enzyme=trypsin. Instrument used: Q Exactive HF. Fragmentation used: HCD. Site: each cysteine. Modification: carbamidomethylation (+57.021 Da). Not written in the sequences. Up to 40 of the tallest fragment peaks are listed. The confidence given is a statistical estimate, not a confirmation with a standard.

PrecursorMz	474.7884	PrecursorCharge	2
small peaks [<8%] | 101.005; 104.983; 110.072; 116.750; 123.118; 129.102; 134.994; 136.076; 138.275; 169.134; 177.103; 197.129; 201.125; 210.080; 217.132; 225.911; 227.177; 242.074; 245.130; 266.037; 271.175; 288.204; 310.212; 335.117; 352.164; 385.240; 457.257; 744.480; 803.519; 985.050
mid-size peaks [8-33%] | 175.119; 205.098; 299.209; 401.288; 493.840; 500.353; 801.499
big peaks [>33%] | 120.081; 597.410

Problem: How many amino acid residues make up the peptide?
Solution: 8 residues.

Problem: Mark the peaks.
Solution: 175.119: y1 +R, 288.204: y2 +I, 401.288: y3 +I, 500.353: y4 +V, 597.410: y5 +P, 299.209: y5(2+), 744.480: y6 +F, 801.499: y7 +G, 205.098: b2 +FG, 352.164: b3 +F, 271.175: y2-NH3, 177.103: a2, 169.134: int PV-CO, 197.129: int PV, 217.132: int FP-CO, 227.177: int II, 245.130: int FP, 310.212: int PVI, 120.081: immonium F

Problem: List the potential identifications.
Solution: {"FGFPVIIR": "99%"}

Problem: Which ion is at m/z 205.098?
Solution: Ion b2 is the peak at m/z 205.098: the first 2 residues (FG), charge 1+.

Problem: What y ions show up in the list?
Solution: y1, y2, y3, y4, y5, y6 and y7.